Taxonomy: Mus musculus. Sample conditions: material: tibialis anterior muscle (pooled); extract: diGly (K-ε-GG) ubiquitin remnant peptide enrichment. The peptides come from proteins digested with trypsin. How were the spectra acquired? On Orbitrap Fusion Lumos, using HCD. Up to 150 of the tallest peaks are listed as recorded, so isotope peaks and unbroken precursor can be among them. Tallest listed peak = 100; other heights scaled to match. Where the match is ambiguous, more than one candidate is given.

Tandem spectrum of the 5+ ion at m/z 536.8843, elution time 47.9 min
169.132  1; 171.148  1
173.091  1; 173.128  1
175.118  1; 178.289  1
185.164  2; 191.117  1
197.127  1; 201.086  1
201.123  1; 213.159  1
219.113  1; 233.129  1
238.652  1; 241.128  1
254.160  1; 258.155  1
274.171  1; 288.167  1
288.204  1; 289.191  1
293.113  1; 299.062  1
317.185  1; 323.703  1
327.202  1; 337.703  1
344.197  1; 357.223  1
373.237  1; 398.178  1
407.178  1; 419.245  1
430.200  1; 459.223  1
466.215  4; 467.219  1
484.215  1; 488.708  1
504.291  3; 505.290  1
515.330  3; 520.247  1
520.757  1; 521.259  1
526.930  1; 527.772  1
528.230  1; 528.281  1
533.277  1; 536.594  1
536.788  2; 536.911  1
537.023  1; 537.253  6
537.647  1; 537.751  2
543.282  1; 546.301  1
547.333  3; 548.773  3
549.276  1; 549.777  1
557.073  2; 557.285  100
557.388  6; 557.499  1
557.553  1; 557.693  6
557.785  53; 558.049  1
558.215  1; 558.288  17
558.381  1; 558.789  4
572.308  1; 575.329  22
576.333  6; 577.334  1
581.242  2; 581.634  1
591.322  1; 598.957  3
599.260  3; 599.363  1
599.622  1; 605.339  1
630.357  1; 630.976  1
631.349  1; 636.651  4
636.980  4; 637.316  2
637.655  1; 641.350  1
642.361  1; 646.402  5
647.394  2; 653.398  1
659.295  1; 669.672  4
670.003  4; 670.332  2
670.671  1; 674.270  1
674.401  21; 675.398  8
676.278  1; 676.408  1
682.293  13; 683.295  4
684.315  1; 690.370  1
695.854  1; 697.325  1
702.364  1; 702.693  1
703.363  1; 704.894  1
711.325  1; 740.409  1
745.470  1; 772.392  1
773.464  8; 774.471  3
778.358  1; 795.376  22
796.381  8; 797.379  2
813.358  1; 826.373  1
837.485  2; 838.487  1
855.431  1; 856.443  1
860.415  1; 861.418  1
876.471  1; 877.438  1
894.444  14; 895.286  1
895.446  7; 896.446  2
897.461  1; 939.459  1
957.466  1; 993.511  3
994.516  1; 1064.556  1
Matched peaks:
175.118 → y1
288.204 → y2
515.330 → y4
630.357 → y5
860.415 → y7
557.285 → y9 2+
526.930 → y13 3+
598.957 → y15 3+
636.651 → y16 3+
669.672 → y17 3+
258.155 → b2
357.223 → b3
504.291 → b4
575.329 → b5
288.167 → b5 2+
674.401 → b6
337.703 → b6 2+
773.464 → b7
548.773 → y9-NH3 2+
241.128 → b2-NH3
547.333 → a5
646.402 → a6
745.470 → a7
533.277 → precursor-H2O 5+
185.164 → int VI-CO
191.117 → int FA-CO
213.159 → int VI
219.113 → int FA
254.160 → int PR
466.215 → int DGRH
484.215 → int DPRD
467.219 → int DGRH isotope
505.290 → b4 isotope
549.276 → y9-NH3 2+ isotope
549.777 → y9-NH3 2+ 2nd isotope
576.333 → b5 isotope
577.334 → b5 2nd isotope
636.980 → y16 3+ isotope
637.316 → y16 3+ 2nd isotope
637.655 → y16 3+ 3rd isotope
670.003 → y17 3+ isotope
670.332 → y17 3+ 2nd isotope
670.671 → y17 3+ 3rd isotope
675.398 → b6 isotope
774.471 → b7 isotope
861.418 → y7 isotope
Candidate: TRVFAVVITDGRHDPRDDDLNLR
Confidence in the match: 90%
Close rivals: none in contention
Monoisotopic mass: 2679.3841 Da
Mass error: +0.4 ppm
Share of listed intensity explained: 50%
Cleavages seen: 14 of 22
Protein: Collagen alpha-2(VI) chain (Col6a2, Q02788)
Taxon: Mus musculus
Order not fixed by the main ion series: T1-R2, T9-D10, G11-D14, P15-R16, L20-N21